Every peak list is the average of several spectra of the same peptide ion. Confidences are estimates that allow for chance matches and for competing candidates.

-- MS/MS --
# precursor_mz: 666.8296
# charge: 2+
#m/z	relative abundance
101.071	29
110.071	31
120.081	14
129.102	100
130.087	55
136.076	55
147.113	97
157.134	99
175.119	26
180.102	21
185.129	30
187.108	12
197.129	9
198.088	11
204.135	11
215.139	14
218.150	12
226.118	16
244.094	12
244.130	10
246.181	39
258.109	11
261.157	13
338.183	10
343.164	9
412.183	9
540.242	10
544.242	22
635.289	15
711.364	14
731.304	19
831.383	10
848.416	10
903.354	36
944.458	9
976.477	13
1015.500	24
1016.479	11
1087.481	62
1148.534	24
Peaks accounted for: y1 147.113, y2 246.181, y6 711.364, y7 848.416, y8 976.477, y10 1148.534, b2 185.129, b10 1087.481, b10^2 544.242, y1-H2O 129.102, y1-NH3 130.087, a2 157.134, DQ internal 244.094, HSL internal 338.183, imm. Q 101.071, imm. H 110.071
Candidate: ALGDQHSLQDVK plus a sodium ion in place of a proton (+21.982 Da), site not determined (prob. 99%)
From protein: Xylulose kinase (xylB, P09099); Protein's organism: Escherichia coli

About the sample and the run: The sample was taken from Escherichia coli. Peptides were fragmented with HCD.